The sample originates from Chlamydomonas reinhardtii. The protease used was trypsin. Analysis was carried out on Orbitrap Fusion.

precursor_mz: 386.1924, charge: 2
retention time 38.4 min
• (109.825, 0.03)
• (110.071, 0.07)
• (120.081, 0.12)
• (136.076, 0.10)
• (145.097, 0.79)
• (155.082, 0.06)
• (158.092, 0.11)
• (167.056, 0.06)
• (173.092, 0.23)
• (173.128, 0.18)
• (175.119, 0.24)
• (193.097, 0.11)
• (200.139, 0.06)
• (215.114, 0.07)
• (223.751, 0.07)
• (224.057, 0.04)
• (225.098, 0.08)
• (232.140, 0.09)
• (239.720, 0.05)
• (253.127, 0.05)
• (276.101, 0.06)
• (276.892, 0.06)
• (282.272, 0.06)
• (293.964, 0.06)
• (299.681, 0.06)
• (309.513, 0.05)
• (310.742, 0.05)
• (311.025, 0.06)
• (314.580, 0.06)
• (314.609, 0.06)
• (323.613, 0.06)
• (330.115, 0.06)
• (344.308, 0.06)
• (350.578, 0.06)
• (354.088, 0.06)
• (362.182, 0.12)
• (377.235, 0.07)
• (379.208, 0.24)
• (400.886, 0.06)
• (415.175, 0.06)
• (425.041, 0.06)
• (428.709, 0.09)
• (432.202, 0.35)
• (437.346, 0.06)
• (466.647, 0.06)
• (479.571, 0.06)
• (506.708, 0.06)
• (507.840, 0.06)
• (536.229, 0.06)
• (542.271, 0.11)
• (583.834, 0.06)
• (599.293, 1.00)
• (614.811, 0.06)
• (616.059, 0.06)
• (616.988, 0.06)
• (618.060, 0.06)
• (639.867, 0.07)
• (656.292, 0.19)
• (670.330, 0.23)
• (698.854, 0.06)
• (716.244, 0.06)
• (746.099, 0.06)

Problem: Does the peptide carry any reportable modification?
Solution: No.

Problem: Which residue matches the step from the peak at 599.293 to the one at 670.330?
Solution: Spacing 71.037 -> alanine (A), residue mass 71.037.

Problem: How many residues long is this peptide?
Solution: 7 amino acid residues.

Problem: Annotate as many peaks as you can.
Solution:
175.12 → y1 +R
232.14 → y2 +G
379.21 → y3 +F
542.27 → y4 +Y
599.29 → y5 +G
670.33 → y6 +A
173.09 → b2 +TA
158.09 → y1-NH3
215.11 → y2-NH3
362.18 → y3-NH3
155.08 → b2-H2O
145.10 → a2
120.08 → Imm-F
136.08 → Imm-Y

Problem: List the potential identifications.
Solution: TAGYFGR
Confidence: 99%
Competing matches: none in contention

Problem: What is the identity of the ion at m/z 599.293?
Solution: m/z 599.293 is y5: the last 5 residues (GYFGR), charge 1+.